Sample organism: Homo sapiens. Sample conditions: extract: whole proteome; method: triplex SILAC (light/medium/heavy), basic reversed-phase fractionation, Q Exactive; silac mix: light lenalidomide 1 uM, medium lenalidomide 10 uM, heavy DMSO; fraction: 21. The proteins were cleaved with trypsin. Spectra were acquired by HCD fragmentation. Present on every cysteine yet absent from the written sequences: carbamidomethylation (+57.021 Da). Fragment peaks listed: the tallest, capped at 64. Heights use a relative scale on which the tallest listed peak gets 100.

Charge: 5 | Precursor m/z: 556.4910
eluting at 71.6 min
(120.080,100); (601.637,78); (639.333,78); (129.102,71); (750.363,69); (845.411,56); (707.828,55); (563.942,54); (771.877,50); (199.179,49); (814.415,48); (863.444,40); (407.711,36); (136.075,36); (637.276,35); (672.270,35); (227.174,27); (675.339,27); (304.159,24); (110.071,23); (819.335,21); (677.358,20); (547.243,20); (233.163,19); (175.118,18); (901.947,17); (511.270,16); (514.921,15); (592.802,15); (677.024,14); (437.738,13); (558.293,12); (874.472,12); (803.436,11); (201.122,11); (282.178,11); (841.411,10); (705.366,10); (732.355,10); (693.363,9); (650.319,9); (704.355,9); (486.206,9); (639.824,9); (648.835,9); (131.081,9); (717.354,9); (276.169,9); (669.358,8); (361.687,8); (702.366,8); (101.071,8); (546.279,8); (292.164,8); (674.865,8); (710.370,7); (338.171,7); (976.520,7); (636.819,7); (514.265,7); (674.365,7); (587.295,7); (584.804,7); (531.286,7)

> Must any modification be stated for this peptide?
No, none.

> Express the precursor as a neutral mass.
That works out to 2777.419 Da: (m/z − 1.00728) × 5.

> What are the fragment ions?
ion	m/z
F immonium	120.080
Y immonium	136.075
y1	175.118
internal LL-CO	199.179
internal LL	227.174
internal FK	276.169
b2	292.164
y2	304.159
y5++	338.171
y7++	437.738
y8++	511.270
y12+++	514.921
y4	547.243
y13+++	563.942
y9++	592.802
y14+++	601.637
b5	637.276
y15+++	639.333
y10++	650.319
y5	675.339
y16+++	677.024
y16+++ iso1	677.358
y11++	707.828
b6-H2O	732.355
b6	750.363
y12++	771.877
y6	803.436
y13++	845.411
b7	863.444
y7	874.472
y14++	901.947
b8	976.520

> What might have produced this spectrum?
YKETDLLILFKDDYFAKKNEER, probability 99%